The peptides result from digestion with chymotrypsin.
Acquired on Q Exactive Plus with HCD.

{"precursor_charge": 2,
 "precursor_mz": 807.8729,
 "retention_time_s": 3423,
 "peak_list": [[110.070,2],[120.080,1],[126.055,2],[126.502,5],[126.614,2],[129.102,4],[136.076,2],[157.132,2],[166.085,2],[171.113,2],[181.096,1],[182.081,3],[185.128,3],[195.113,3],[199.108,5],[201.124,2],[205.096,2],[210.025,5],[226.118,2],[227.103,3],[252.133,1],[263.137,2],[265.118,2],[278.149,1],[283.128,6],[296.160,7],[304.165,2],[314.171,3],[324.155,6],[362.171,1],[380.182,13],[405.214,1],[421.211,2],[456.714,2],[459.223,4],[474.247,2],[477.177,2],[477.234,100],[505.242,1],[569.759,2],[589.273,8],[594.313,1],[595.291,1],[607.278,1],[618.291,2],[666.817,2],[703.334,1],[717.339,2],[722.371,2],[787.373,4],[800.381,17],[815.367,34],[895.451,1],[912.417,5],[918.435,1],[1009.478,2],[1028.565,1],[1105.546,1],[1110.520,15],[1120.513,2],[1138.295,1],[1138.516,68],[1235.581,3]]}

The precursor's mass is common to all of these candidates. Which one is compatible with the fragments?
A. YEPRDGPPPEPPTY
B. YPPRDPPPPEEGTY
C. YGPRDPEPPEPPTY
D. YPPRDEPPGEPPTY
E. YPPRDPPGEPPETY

It is C, YGPRDPEPPEPPTY.

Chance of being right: 99%
Labelled peaks: y1 182.081, y2 283.128, y3 380.182, y4 477.234, y6 703.334, y7 800.381, b4 474.247, b5 589.273, b7 815.367, b8 912.417, b8++ 456.714, b9 1009.478, b9++ 505.242, b10 1138.516, b10++ 569.759, b11 1235.581, b11++ 618.291, b12++ 666.817, b13++ 717.339, y2-H2O 265.118, y3-H2O 362.171, y4-H2O 459.223, b10-H2O 1120.513, a7 787.373, a10 1110.520, internal-PT-CO 171.113, internal-PT-H2O 181.096, internal-PP 195.113, internal-PT 199.108, internal-PE 227.103, internal-PPT-H2O 278.149, internal-PPT 296.160, internal-PEP 324.155, internal-PEPP 421.211, imm Y 136.076